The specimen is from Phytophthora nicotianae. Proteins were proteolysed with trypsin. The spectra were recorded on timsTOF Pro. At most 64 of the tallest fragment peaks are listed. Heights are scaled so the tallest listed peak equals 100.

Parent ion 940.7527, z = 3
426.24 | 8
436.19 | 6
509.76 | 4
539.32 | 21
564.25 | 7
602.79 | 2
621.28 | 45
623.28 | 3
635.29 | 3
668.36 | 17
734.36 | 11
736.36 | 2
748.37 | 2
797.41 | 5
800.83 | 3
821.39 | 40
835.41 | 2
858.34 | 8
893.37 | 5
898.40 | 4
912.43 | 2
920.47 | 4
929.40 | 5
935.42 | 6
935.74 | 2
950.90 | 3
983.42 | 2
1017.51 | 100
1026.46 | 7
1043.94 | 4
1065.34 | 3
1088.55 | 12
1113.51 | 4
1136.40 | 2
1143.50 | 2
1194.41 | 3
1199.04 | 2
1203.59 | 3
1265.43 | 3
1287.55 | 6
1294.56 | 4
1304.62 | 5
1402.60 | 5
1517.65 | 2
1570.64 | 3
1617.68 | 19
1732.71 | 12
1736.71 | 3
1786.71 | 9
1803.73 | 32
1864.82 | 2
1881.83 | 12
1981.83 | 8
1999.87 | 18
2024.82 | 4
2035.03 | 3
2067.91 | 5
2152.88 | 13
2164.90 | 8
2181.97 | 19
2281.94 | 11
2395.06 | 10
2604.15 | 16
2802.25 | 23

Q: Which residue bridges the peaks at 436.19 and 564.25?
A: The two peaks differ by 128.06; this matches glutamine (Q), residue mass 128.06.

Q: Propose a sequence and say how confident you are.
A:
1. TNPLLEEDNSC(+71.04)DNTDAPVSIGQC(+57.02)TR [very likely]

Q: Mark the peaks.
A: b4 = 426.24 | y3 = 436.19 | b5 = 539.32 | y4 = 564.25 | y5 = 621.28 | b6 = 668.36 | y6 = 734.36 | b7 = 797.41 | y7 = 821.39 | b8 = 912.43 | y8 = 920.47 | y9 = 1017.51 | b9 = 1026.46 | y10 = 1088.55 | b10 = 1113.51 | y11 = 1203.59 | b11 = 1287.55 | y23-NH3++ = 1294.56 | y12 = 1304.62 | b12 = 1402.60 | b14 = 1617.68 | b15 = 1732.71 | b16-NH3 = 1786.71 | b16 = 1803.73 | b18-H2O = 1981.83 | b18 = 1999.87 | y19 = 2152.88 | b20-H2O = 2181.97 | y20 = 2281.94 | y21 = 2395.06

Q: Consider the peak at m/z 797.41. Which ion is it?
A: What appears at m/z 797.41 is b7, namely the first 7 residues (TNPLLEE), charge 1+.

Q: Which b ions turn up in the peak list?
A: b4, b5, b6, b7, b8, b9, b10, b11, b12, b14, b15, b16 and b18.